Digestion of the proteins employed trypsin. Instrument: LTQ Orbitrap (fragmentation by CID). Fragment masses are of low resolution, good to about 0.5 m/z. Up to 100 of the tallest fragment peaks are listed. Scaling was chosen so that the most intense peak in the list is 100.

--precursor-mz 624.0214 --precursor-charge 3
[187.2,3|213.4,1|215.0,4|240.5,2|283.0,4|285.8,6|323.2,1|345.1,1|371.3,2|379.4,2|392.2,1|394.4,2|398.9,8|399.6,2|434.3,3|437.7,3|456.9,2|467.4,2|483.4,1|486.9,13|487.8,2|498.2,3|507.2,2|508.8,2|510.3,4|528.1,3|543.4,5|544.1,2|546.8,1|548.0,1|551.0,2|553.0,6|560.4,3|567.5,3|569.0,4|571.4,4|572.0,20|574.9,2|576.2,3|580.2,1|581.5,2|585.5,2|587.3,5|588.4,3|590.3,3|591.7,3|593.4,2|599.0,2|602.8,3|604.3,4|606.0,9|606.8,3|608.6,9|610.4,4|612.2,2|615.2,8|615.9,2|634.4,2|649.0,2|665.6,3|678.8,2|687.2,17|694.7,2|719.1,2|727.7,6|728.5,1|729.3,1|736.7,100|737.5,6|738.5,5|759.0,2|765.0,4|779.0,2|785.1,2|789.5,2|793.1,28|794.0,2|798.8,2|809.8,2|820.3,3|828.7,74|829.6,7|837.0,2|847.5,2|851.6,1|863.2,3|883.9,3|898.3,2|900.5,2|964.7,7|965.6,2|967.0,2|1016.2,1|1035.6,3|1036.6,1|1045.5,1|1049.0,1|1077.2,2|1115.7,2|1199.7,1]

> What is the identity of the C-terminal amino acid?
Lysine, written K.

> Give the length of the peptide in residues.
Residues: 18.

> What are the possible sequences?
DVAIVETGLPFGRPGLTK
Assignment confidence: very high, 99%

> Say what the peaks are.
- 215.0: b2
- 285.8: b3
- 398.9: b4
- 486.9: y9++
- 572.0: y11++ or b11++
- 687.2: y13++
- 736.7: y14++
- 793.1: y15++
- 828.7: y16++
- 898.3: b9

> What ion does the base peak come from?
The peak at m/z 736.7 belongs to y14++, i.e. the last 14 residues (VETGLPFGRPGLTK), charge 2+.

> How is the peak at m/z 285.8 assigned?
The ion observed at m/z 285.8 is b3. It represents the first 3 residues (DVA), charge 1+.